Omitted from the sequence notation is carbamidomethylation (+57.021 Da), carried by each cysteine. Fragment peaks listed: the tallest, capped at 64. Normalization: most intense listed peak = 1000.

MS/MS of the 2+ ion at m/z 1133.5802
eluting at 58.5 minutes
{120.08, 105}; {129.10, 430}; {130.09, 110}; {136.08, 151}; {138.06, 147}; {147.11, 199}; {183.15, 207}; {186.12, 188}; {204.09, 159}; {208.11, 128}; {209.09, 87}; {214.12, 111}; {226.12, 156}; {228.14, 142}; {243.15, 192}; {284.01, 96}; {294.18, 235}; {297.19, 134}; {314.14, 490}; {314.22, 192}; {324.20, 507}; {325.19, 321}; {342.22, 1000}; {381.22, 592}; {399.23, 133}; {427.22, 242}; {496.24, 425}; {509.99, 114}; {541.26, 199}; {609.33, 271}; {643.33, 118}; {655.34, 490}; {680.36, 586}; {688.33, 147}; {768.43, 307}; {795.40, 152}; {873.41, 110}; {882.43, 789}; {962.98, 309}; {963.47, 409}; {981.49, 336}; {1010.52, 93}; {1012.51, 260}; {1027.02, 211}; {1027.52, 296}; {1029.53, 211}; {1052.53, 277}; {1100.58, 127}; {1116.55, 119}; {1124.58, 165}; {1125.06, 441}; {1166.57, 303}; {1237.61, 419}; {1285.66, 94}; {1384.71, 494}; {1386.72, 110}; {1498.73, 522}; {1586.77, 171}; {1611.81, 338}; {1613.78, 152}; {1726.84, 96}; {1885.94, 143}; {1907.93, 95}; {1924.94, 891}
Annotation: {"147.11": "y1", "294.18": "y2", "381.22": "y3", "496.24": "y4", "609.33": "y5", "680.36": "y6", "795.40": "y7", "882.43": "y8", "981.49": "y9", "1052.53": "y10", "1166.57": "y11", "1237.61": "y12", "1498.73": "y14", "1611.81": "y15", "1726.84": "y16", "1924.94": "y18", "962.98": "y18²⁺", "1012.51": "y19²⁺", "243.15": "b2", "342.22": "b3", "655.34": "b6", "768.43": "b7", "1029.53": "b9", "1100.58": "b10", "1285.66": "b12", "643.33": "b12²⁺", "1586.77": "b15", "1885.94": "b18", "129.10": "y1-H2O", "130.09": "y1-NH3", "963.47": "y9-H2O", "1907.93": "y18-NH3", "226.12": "b2-NH3", "324.20": "b3-H2O", "325.19": "b3-NH3", "314.22": "a3", "1124.58": "parent-H2O²⁺", "1125.06": "parent-NH3²⁺", "186.12": "internal NV-CO", "214.12": "internal NV", "228.14": "internal IN", "314.14": "internal PTD", "427.22": "internal PTDI", "688.33": "internal PTDINF", "120.08": "imm(F)"}
Leading candidate: KNVPTDINFANAVSDALDSFK
Reliability: confident, 99%
Explained intensity: 82%; Cleavages seen: 17 of 20; Species: Homo sapiens; Observed mass: 2265.146 Da; Residues whose order the peaks leave open: K1-N2, P4-T5, N8-F9

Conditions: Source species: Homo sapiens. The data were collected using HCD fragmentation.